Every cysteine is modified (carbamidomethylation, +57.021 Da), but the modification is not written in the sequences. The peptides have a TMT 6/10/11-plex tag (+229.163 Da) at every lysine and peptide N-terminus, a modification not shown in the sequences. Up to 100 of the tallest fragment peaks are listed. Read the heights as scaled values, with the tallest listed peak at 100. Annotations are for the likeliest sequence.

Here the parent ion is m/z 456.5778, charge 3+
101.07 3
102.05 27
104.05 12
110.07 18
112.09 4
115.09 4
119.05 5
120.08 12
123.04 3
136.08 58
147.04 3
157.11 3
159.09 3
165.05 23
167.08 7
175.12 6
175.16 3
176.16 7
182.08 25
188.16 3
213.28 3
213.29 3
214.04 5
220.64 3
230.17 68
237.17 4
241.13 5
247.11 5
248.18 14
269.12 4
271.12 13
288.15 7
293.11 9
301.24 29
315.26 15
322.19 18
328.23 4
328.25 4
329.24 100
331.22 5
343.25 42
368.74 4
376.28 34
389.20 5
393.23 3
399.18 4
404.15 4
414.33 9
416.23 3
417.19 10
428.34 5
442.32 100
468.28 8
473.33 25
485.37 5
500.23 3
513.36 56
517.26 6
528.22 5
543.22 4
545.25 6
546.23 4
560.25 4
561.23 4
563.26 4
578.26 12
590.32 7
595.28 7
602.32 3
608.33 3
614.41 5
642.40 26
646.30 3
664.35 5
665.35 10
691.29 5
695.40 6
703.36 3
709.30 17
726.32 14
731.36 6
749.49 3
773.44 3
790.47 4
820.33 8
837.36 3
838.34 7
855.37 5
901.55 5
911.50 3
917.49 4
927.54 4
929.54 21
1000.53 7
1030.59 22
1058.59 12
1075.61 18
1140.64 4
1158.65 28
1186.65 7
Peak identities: {"182.08": "y1 +Y", "595.28": "y4 +REQ", "726.32": "y5 +M", "855.37": "y6 +E", "329.24": "b1 +V", "442.32": "b2 +L", "513.36": "b3 +A", "642.40": "b4 +E", "773.44": "b5 +M", "929.54": "b6 +R", "1058.59": "b7 +E", "1186.65": "b8 +Q", "293.11": "y2-17", "578.26": "y4-17", "709.30": "y5-17", "837.36": "y6-18", "838.34": "y6-17", "301.24": "a1", "414.33": "a2", "485.37": "a3", "614.41": "a4", "901.55": "a6", "1030.59": "a7", "1158.65": "a8", "288.15": "int MR", "399.18": "int EMR-18", "417.19": "int EMR", "545.25": "int MREQ", "546.23": "int EMRE", "101.07": "imm(Q)", "102.05": "imm(E)", "104.05": "imm(M)", "112.09": "imm(R-17)", "136.08": "imm(Y)", "230.17": "tag ion"}
Peptide: VLAEMREQY
P(correct): 99%
Next best: none
Modified residues: only the fixed ones
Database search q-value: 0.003

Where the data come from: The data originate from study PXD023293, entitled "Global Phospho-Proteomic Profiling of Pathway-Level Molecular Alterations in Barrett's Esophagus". Material from Homo sapiens was analysed. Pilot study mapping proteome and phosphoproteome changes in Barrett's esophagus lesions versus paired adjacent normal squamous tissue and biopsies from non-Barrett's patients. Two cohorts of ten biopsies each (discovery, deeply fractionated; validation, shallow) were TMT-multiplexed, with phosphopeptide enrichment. Recorded for this sample: material: esophageal biopsy; multiplexed: Barrett's esophagus, paired adjacent normal and non-Barrett's control biopsies. Digested with trypsin. Source instrument: Q Exactive HF-X. Charge deconvolution was applied to those fragments whose charge was readable.